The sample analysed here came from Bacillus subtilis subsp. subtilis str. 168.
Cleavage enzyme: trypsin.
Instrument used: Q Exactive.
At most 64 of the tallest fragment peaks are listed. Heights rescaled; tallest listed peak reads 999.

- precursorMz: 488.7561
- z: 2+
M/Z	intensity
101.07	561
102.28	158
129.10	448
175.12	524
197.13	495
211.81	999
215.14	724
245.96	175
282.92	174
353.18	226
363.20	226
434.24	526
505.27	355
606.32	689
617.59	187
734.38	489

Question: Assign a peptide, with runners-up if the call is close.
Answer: ELQTAASTR [firm]

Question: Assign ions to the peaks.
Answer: 101.07 immonium Q; 175.12 y1; 215.14 a2; 353.18 b3-H2O; 363.20 y3; 434.24 y4; 505.27 y5; 606.32 y6; 734.38 y7

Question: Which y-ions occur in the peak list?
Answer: y1, y3, y4, y5, y6 and y7.

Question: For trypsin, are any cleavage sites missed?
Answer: None were missed.

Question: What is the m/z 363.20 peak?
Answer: The peak at m/z 363.20 belongs to y3, i.e. the last 3 residues (STR), charge 1+.

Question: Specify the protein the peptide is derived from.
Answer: Bifunctional cytochrome P450/NADPH--P450 reductase 2 (cypB, O08336), residues 675 to 683.